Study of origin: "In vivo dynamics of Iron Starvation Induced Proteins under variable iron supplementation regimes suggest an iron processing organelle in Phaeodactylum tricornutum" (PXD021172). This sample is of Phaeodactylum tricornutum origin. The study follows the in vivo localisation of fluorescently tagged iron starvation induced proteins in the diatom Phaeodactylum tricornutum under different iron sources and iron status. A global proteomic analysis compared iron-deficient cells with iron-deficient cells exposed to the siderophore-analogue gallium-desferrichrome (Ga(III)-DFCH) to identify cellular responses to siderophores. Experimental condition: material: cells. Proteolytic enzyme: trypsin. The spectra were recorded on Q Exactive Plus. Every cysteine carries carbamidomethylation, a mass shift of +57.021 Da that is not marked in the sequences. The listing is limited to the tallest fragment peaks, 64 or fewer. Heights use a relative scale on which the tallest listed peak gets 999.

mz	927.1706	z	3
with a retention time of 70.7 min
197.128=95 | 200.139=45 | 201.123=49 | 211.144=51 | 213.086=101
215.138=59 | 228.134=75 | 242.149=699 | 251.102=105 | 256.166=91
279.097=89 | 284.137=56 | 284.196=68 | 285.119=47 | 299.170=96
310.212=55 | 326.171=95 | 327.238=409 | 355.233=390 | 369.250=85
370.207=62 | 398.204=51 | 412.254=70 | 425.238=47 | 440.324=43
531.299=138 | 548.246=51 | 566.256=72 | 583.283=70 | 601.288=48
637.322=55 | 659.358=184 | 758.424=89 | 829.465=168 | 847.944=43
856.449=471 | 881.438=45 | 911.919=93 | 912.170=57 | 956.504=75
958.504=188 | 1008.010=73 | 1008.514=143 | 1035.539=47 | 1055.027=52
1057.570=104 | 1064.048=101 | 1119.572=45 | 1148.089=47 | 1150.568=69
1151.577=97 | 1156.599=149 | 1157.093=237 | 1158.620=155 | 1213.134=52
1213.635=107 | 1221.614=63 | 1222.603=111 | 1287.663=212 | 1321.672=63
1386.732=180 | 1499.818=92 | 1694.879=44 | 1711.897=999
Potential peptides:
- VAAIIGQGGTSIPDIVETVEAVQGGNKR, 99%
Modified residues: none; Chemical formula: C119H203N35O41; Calculated mass: 2778.4876 Da; Mass error: +0.9 ppm; Matched intensity: 78%; Cleavages seen: 17 of 27; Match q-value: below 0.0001; Protein's organism: Phaeodactylum tricornutum
Fragment matches: 200.139 -> internal VQ-28 | 201.123 -> internal SI | 211.144 -> internal IP | 213.086 -> internal PD | 228.134 -> internal VQ | 242.149 -> b3 | 256.166 -> internal AAI | 284.196 -> internal IIG | 299.170 -> internal IGQ | 326.171 -> internal IPD | 327.238 -> a4 | 355.233 -> b4 | 369.250 -> internal AAII | 412.254 -> internal IIGQ | 425.238 -> internal PDIV | 531.299 -> y5 | 659.358 -> y6 | 758.424 -> y7 | 829.465 -> y8 | 847.944 -> y16-17(2+) | 856.449 -> y16(2+) | 956.504 -> y18(2+) | 958.504 -> y9 | 1035.539 -> y20(2+) | 1057.570 -> y10 | 1064.048 -> y21(2+) | 1119.572 -> y22-17(2+) | 1148.089 -> y23-17(2+) | 1156.599 -> y23(2+) | 1157.093 -> y23(2+) M+1 | 1158.620 -> y11 | 1213.134 -> y24(2+) | 1213.635 -> y24(2+) M+1 | 1287.663 -> y12 | 1386.732 -> y13 | 1499.818 -> y14 | 1694.879 -> y16-17 | 1711.897 -> y16